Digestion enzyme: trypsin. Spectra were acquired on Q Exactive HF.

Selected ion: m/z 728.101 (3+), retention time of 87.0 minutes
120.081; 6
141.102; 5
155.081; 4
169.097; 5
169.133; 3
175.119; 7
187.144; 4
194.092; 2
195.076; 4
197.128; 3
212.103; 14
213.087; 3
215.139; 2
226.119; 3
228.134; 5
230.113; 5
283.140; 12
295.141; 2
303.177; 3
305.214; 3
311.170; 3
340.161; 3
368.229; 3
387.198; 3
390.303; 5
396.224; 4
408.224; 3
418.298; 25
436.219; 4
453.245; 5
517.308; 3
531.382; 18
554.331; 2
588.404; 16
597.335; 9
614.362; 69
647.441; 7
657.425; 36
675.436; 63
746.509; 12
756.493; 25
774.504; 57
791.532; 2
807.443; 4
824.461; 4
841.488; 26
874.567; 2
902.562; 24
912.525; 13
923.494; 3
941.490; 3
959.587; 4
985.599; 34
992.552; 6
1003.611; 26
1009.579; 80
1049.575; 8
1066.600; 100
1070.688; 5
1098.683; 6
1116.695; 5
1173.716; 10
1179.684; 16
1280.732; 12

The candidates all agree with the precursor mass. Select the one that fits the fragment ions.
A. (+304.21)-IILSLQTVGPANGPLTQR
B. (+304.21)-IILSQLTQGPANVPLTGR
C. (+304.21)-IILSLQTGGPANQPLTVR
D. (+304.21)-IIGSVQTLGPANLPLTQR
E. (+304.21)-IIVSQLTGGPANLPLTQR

D = (+304.21)-IIGSVQTLGPANLPLTQR. Matched b and y ions by option: 6 for A, 3 for B, 3 for C, 19 for D and 12 for E.

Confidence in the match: confident, 99%
Matched peaks:
  141.102 internal-PA-CO
  155.081 internal-GP
  169.097 internal-PA
  175.119 y1
  187.144 internal-TL-CO
  197.128 internal-TL-H2O
  212.103 internal-QT-H2O
  215.139 internal-TL
  226.119 internal-GPA
  228.134 internal-VQ
  230.113 internal-QT
  283.140 internal-PAN
  303.177 y2
  305.214 intact tag
  340.161 internal-GPAN
  387.198 y3-NH3
  390.303 a1
  396.224 internal-PANL
  418.298 b1
  517.308 y4
  531.382 b2
  588.404 b3
  597.335 y5-NH3
  614.362 y5
  647.441 a4
  657.425 b4-H2O
  675.436 b4
  746.509 a5
  756.493 b5-H2O
  774.504 b5
  824.461 y7-NH3
  841.488 y7
  874.567 a6
  902.562 b6
  912.525 y8
  985.599 b7-H2O
  992.552 y9-NH3
  1003.611 b7
  1009.579 y9
  1049.575 y10-NH3
  1066.600 y10
  1098.683 b8-H2O
  1116.695 b8
  1173.716 b9
  1179.684 y11
  1280.732 y12